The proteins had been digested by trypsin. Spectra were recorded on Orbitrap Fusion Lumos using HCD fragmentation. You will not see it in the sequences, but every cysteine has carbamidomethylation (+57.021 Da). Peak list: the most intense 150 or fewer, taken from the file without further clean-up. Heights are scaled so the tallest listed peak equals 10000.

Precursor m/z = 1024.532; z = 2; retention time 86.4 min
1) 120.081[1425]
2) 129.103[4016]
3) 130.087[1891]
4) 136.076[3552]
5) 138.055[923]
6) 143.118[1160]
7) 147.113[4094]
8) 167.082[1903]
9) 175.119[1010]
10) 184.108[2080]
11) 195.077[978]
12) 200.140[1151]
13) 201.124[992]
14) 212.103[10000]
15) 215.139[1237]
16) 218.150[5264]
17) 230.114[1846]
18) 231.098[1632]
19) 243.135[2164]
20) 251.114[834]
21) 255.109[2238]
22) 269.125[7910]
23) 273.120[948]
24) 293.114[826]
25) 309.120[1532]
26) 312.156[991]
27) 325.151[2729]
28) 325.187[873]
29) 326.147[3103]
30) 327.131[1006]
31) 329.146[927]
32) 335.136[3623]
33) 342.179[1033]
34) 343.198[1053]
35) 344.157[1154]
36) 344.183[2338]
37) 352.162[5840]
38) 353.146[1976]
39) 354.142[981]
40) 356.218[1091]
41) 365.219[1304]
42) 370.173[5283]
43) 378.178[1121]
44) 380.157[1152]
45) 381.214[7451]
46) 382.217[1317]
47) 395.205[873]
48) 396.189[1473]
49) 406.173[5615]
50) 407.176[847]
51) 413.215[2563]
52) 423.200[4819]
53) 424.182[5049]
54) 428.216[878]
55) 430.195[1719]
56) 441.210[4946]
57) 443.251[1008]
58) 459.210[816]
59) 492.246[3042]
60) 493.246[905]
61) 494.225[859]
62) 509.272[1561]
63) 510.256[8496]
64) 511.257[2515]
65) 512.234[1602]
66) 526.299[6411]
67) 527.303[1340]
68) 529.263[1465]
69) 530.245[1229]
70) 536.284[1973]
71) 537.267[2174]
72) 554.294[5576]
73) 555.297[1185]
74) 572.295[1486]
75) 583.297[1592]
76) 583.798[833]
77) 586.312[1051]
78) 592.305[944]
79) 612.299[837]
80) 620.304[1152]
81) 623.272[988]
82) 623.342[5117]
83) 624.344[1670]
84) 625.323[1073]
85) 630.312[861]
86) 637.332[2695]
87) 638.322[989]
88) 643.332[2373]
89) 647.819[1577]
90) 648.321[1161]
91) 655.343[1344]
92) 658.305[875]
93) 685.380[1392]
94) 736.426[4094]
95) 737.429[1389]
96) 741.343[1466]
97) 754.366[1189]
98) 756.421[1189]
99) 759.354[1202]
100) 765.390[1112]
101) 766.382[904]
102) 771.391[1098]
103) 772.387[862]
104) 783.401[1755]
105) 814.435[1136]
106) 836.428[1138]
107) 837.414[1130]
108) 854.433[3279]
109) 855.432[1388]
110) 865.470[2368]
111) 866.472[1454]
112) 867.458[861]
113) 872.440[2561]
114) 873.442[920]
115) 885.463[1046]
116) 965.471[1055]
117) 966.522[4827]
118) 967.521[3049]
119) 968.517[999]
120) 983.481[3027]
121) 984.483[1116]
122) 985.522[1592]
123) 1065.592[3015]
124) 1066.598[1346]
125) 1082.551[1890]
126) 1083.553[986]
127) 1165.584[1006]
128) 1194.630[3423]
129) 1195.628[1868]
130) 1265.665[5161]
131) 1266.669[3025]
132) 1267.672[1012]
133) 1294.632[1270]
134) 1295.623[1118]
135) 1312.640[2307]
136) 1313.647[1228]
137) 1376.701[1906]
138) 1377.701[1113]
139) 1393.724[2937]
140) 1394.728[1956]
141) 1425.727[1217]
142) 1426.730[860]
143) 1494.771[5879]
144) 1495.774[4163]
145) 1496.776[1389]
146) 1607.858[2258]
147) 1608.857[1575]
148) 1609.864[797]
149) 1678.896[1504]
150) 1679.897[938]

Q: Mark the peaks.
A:
147.113  y(1)
218.150  y(2)
381.214  y(3)
510.256  y(4)
623.342  y(5)
736.426  y(6)
865.470  y(7)
966.522  y(8)
1065.592  y(9)
1194.630  y(10)
1265.665  y(11)
1393.724  y(12)
1494.771  y(13)
1607.858  y(14)
1678.896  y(15)
212.103  b(2)
269.125  b(3)
370.173  b(4)
441.210  b(5)
554.294  b(6)
655.343  b(7)
783.401  b(8)
854.433  b(9)
983.481  b(10)
1082.551  b(11)
1312.640  b(13)
1425.727  b(14)
129.103  y(1)-18
130.087  y(1)-17
200.140  y(2)-18
201.124  y(2)-17
492.246  y(4)-18
1376.701  y(12)-17
195.077  b(2)-17
251.114  b(3)-18
352.162  b(4)-18
353.146  b(4)-17
423.200  b(5)-18
424.182  b(5)-17
536.284  b(6)-18
537.267  b(6)-17
637.332  b(7)-18
638.322  b(7)-17
765.390  b(8)-18
766.382  b(8)-17
836.428  b(9)-18
837.414  b(9)-17
965.471  b(10)-18
1165.584  b(12)-18
1294.632  b(13)-18
184.108  a(2)
342.179  a(4)
413.215  a(5)
526.299  a(6)
215.139  int. LT
230.114  int. TQ
231.098  int. TE
243.135  int. EL
255.109  int. NGT-18
273.120  int. NGT
293.114  int. EY
325.187  int. LTQ-18
329.146  int. QAE
343.198  int. LTQ
344.157  int. NGTA
344.183  int. TEL
356.218  int. ELI
428.216  int. QAEV
430.195  int. TQAE
443.251  int. VTEL
459.210  int. EVTE
136.076  imm(Y)
382.217  y(3) iso1
493.246  y(4)-18 iso1
511.257  y(4) iso1
527.303  a(6) iso1
555.297  b(6) iso1
624.344  y(5) iso1
737.429  y(6) iso1
855.432  b(9) iso1
866.472  y(7) iso1
967.521  y(8) iso1
968.517  y(8) iso2
984.483  b(10) iso1
1066.598  y(9) iso1
1083.553  b(11) iso1
1195.628  y(10) iso1
1266.669  y(11) iso1
1267.672  y(11) iso2
1313.647  b(13) iso1
1377.701  y(12)-17 iso1
1394.728  y(12) iso1
1426.730  b(14) iso1
1495.774  y(13) iso1
1496.776  y(13) iso2
1608.857  y(14) iso1
1609.864  y(14) iso2
1679.897  y(15) iso1

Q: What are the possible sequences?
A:
* PNGTALTQAEVTELIEYAK, probability 0.99

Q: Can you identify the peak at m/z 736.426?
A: Assignment for m/z 736.426: y(6), i.e. the last 6 residues (LIEYAK), charge 1+.

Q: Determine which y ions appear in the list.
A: y1, y2, y3, y4, y5, y6, y7, y8, y9, y10, y11, y12, y13, y14 and y15.